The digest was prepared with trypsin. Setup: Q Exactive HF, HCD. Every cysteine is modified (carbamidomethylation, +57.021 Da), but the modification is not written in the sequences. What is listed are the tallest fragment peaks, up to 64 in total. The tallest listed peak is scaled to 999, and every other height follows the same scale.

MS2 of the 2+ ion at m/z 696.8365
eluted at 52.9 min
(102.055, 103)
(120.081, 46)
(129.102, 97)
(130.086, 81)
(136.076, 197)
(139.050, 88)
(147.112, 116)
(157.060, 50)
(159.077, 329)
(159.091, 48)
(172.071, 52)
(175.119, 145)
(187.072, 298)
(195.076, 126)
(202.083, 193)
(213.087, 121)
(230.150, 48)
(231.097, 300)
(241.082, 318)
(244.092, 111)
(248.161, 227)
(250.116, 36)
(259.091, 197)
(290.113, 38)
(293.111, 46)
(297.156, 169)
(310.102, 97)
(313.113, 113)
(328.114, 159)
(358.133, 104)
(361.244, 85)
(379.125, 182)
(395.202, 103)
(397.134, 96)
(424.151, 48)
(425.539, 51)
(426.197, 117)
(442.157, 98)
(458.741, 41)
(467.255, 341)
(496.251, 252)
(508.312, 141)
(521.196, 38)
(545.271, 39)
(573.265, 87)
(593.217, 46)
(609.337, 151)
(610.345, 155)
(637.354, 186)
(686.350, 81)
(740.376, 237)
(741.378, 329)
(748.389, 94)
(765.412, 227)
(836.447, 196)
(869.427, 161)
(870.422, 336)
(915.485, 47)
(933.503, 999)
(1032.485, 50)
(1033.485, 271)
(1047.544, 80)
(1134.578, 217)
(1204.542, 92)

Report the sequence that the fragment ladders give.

Precursor at m/z 696.8365 and 2+, hence neutral mass 1391.658 Da.

y ions read from the C-terminal end; the starting point is water plus a proton (19.018):
y1 147.112: +128.094 = K
y2 248.161: +101.049 = T
y3 361.244: +113.083 = L/I
y4 508.312: +147.068 = F
y5 637.354: +129.042 = E
y6 765.412: +128.058 = Q
y7 836.447: +71.035 = A
y8 933.503: +97.056 = P
y9 1047.544: +114.041 = N
y10 1134.578: +87.034 = S
The whole peptide (MH+) lies 258.09 above the last y ion, matching a gap consistent with E + E

That gives [258.09 Da]SNPAQEFLTK; these steps do not settle the rest. L stands for leucine or isoleucine, which have the same mass.

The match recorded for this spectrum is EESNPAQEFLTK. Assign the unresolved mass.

258.09: EE, 258.085 by calculation
Calculated mass 1391.657 Da; observed 1391.658 Da.

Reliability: very strong
Assigned peaks: 933.50 (y8) | 467.26 (y8^2) | 241.08 (b2-18) | 231.10 (a2) | 248.16 (y2) | 765.41 (y6) | 1134.58 (y10) | 259.09 (b2) | 836.45 (y7) | 202.08 (int SN) | 637.35 (y5) | 297.16 (int PAQ) | 328.11 (b3-18) | 508.31 (y4) | 426.20 (int PAQE) | 147.11 (y1) | 102.06 (a1) | 442.16 (b4-18) | 129.10 (y1-18) | 748.39 (y6-17) | 573.27 (int PAQEF) | 361.24 (y3) | 686.35 (int PAQEFL) | 130.09 (y1-17) | 1047.54 (y9) | 230.15 (y2-18) | 915.49 (y8-18) | 120.08 (imm F) | 458.74 (y8-17^2)
Likely co-fragmented peptide: DAGNYEMITGYR, charge 2, m/z 695.31; its peaks: 175.12 (y1) | 187.07 (b2) | 244.09 (b3) | 358.13 (b4) | 395.20 (y3) | 496.25 (y4) | 521.20 (b5) | 609.34 (y5) | 740.38 (y6) | 1032.49 (y8)